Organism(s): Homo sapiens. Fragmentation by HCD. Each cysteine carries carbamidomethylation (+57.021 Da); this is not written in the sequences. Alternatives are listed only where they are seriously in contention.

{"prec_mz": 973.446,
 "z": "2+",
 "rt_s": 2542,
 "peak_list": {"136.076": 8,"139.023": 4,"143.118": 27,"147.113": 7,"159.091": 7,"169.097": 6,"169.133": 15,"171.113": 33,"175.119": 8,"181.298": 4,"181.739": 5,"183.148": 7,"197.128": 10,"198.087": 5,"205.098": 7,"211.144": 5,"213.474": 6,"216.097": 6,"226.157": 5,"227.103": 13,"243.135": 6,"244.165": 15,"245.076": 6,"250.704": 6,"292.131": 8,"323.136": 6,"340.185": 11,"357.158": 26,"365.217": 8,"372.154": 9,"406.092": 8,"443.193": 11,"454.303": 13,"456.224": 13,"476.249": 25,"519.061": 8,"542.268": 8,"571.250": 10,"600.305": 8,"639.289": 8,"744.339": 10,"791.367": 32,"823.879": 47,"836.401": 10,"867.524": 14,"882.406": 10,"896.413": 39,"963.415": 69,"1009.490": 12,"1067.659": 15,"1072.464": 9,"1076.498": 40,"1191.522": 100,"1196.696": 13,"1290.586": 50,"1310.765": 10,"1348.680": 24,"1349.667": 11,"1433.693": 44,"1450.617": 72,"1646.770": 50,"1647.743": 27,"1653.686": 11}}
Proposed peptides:
#1 GIEPVCVDLGDWEATER - 0.90
PTMs: only the fixed ones; Chemical formula: C83H128N22O30S; Intensity explained: 59%; From protein: L-xylulose reductase (DCXR, Q7Z4W1); Position in protein: 53-69; Measured neutral mass: 1944.877 Da
Peak assignments: {"y10": 1191.522, "y12": 1450.617, "y8": 963.415, "y14": 1646.770, "y11": 1290.586, "y14²⁺": 823.879, "y9": 1076.498, "b2": 171.113, "y6": 791.367, "a2": 143.118, "internal PVC": 357.158, "y4": 476.249, "internal PV-CO": 169.133, "internal EP": 227.103, "internal PVCV": 456.224, "internal IEP": 340.185, "internal PV": 197.128, "internal PVCVD": 571.250, "y1": 175.119, "imm(W)": 159.091, "internal IE": 243.135}